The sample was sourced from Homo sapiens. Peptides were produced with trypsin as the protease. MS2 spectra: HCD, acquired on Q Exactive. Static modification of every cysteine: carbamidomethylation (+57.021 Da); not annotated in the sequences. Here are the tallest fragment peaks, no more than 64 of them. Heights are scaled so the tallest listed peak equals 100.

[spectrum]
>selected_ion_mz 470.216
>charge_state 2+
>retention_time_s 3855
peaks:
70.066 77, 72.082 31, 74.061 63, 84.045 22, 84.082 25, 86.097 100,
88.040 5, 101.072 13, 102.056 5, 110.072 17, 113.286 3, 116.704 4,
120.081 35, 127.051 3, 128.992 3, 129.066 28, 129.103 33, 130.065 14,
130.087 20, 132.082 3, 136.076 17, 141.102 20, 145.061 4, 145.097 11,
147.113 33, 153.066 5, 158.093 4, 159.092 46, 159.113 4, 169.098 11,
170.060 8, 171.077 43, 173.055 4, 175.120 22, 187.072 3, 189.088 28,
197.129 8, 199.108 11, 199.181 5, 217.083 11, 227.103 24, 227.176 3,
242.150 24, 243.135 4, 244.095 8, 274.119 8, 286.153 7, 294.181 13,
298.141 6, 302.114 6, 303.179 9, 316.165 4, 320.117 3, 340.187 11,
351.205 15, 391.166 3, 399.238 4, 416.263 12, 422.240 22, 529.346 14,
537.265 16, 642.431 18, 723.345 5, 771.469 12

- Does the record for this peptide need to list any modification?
  No, none.

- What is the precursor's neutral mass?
  First m/z − 1.00728, then × 2: 938.417 Da.

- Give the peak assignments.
  y1 at 147.113; y2 at 294.181; y3 at 351.205; y4 at 422.240; y5 at 537.265; y6 at 723.345; b2 at 217.083; y1-H2O at 129.103; y1-NH3 at 130.087; a1 at 74.061; a2 at 189.088; int. DAG at 244.095; immonium K-NH3 at 84.082; immonium D at 88.040; immonium F at 120.081; immonium W at 159.092

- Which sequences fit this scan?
  TDWDAGFK (near certain, 99%)